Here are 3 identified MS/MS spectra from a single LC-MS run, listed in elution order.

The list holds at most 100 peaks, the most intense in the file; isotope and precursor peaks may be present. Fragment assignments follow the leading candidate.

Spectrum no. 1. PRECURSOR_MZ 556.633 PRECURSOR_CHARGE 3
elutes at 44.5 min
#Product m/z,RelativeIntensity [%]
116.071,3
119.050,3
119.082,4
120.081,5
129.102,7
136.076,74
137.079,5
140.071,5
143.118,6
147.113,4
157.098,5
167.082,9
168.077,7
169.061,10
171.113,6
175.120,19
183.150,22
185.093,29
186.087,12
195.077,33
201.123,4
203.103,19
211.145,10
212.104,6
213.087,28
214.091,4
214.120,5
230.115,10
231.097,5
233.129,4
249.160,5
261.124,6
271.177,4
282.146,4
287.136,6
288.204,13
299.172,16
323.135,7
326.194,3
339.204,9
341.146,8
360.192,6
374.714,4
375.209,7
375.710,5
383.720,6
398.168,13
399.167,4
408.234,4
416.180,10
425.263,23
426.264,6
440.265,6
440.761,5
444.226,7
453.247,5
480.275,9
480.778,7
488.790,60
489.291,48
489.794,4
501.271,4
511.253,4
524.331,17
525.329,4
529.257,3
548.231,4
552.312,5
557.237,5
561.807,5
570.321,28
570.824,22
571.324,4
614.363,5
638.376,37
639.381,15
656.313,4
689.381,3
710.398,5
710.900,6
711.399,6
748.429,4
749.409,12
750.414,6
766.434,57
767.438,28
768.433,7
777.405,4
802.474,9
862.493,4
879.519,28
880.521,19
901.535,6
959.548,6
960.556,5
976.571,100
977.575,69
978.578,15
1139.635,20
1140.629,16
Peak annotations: 976.571 = y8, 136.076 = Y immonium, 977.575 = y8 M+1, 488.790 = y8++, 766.434 = y6, 489.291 = y8++ M+1, 638.376 = y5, 570.321 = y9++, 879.519 = y7, 213.087 = b2-H2O, 767.438 = y6 M+1, 425.263 = y3, 570.824 = y9++ M+1, 183.150 = internal PL-CO, 1139.635 = y9, 880.521 = y7 M+1, 175.120 = y1, 203.103 = a2, 524.331 = y4, 299.172 = internal QGI, 1140.629 = y9 M+1, 639.381 = y5 M+1, 978.578 = y8 M+2, 398.168 = b4-H2O, 288.204 = y2, 186.087 = internal QG, 749.409 = y6-NH3, 230.115 = internal TQ, 211.145 = internal PL, 416.180 = b4, 339.204 = internal PLQ, 480.275 = y8-NH3++, 341.146 = b3-H2O, 375.209 = y6-NH3++, 480.778 = y8-NH3++ M+1, 383.720 = y6++, 426.264 = y3 M+1, 212.104 = internal TQ-H2O, 171.113 = internal GI, 143.118 = internal GI-CO, 261.124 = internal YP, 750.414 = y6-NH3 M+1, 440.265 = y7++, 959.548 = y8-NH3, 287.136 = internal TQG, 137.079 = Y immonium M+1, 453.247 = internal PLQN, 960.556 = y8-NH3 M+1, 375.710 = y6-NH3++ M+1, 561.807 = y9-NH3++, 214.120 = internal NV, 231.097 = b2, 552.312 = internal PLQNV, 408.234 = y3-NH3, 489.794 = y8++ M+2, 511.253 = b5-H2O, 233.129 = internal YP-CO, 214.091 = b2-H2O M+1, 271.177 = y2-NH3, 525.329 = y4 M+1, 571.324 = y9++ M+2, 862.493 = y7-NH3
Candidate: (+42.01)-STQGIYPLQNVHIR
Chance of being right: 90%
Competing matches: none
Calculated mass: 1666.8791 Da
From protein: Small ribosomal subunit protein eS1 (RPS1, A0A2H3HJP7)
Stretches of unproven order: S1-T2, Q3-G4

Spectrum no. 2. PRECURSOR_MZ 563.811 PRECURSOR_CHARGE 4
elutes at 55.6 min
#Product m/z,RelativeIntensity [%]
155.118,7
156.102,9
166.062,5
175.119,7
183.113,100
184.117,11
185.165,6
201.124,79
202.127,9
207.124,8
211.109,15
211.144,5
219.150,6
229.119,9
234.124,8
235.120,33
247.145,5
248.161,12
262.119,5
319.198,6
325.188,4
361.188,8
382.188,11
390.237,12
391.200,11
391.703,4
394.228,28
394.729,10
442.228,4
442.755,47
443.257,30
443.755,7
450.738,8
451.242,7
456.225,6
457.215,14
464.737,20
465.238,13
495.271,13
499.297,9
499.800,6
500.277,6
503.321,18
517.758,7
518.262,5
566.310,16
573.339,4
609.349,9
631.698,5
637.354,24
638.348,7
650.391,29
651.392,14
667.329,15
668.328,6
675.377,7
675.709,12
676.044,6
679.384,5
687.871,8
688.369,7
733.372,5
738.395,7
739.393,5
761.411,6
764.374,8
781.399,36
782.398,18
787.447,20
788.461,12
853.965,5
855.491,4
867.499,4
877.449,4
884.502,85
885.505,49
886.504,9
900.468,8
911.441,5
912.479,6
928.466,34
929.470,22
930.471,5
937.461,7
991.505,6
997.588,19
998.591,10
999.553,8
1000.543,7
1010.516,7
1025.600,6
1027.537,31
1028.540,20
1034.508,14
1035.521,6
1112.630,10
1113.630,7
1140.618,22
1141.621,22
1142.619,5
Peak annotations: 884.502 = y8, 201.124 = a2, 885.505 = y8 M+1, 442.755 = y8++, 443.257 = y8++ M+1, 650.391 = y6, 394.228 = y7++, 787.447 = y7, 997.588 = y9, 503.321 = y5, 566.310 = internal PHFIA, 211.109 = b2-H2O, 457.215 = internal N(+0.98)GQR, 651.392 = y6 M+1, 495.271 = internal LPHF, 675.709 = y18+++ M+1, 248.161 = y2, 390.237 = y4, 382.188 = internal PHF, 998.591 = y9 M+1, 394.729 = y7++ M+1, 202.127 = a2 M+1, 499.297 = y9++, 886.504 = y8 M+2, 229.119 = b2, 764.374 = b7-H2O, 361.188 = internal NFV, 675.377 = y18+++, 443.755 = y8++ M+2, 991.505 = b9-H2O, 676.044 = y18+++ M+2, 319.198 = y3, 499.800 = y9++ M+1, 679.384 = y12++, 325.188 = internal PLN, 877.449 = b8-H2O
Candidate: EVN(+0.98)GQRPLNFVLPHFIAATK
Chance of being right: 95%
Competing matches: none
Calculated mass: 2251.2113 Da
From protein: Importin N-terminal domain-containing protein (FUG_LOCUS331739, A0A2H3HR43)
Stretches of unproven order: E1-V2, N3-L8, N9-V11, T19-K20

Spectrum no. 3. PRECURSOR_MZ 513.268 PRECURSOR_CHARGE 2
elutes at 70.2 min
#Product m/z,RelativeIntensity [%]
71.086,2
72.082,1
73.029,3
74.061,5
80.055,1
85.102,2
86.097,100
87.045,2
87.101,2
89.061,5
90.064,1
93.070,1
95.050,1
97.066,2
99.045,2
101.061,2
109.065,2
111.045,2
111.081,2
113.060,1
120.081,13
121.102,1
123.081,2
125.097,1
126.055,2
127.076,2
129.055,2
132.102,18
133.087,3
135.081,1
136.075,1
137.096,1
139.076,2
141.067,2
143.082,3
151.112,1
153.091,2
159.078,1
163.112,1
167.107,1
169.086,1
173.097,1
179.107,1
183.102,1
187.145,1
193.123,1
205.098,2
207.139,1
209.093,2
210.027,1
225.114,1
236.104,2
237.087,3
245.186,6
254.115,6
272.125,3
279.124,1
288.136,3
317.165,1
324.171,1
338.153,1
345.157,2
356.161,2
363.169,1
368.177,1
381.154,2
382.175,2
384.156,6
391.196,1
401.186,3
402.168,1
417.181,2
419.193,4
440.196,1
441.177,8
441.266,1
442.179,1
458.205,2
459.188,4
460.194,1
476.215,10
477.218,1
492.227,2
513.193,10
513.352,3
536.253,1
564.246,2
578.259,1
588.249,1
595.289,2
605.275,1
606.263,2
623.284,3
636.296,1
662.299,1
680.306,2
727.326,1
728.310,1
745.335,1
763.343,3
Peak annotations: 86.097 = L/I immonium, 132.102 = y1, 120.081 = F immonium, 476.215 = b4, 254.115 = b2-H2O, 245.186 = y2, 74.061 = T immonium, 459.188 = b4-NH3, 419.193 = b3, 272.125 = b2, 623.284 = b5, 763.343 = b7-H2O, 143.082 = a1, 401.186 = b3-H2O, 87.101 = L/I immonium M+1, 595.289 = a5, 458.205 = b4-H2O, 141.067 = internal GT-H2O, 680.306 = b6, 606.263 = b5-NH3, 205.098 = internal FG, 391.196 = a3, 363.169 = internal GFGT, 402.168 = b3-NH3, 662.299 = b6-H2O, 477.218 = b4 M+1, 460.194 = b4-NH3 M+1, 159.078 = internal GT, 605.275 = b5-H2O
Candidate: (+42.01)-QTFGFGTIL
Chance of being right: 85%
Competing matches: something unlisted - 15%
Calculated mass: 1024.5229 Da
Stretches of unproven order: Q1-T2

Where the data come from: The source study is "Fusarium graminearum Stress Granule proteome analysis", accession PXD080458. The sample was prepared from Fusarium graminearum. Sample conditions: extract: stress granule-enriched fraction. Proteins were subjected to digestion with trypsin. The measurements were made on Q Exactive.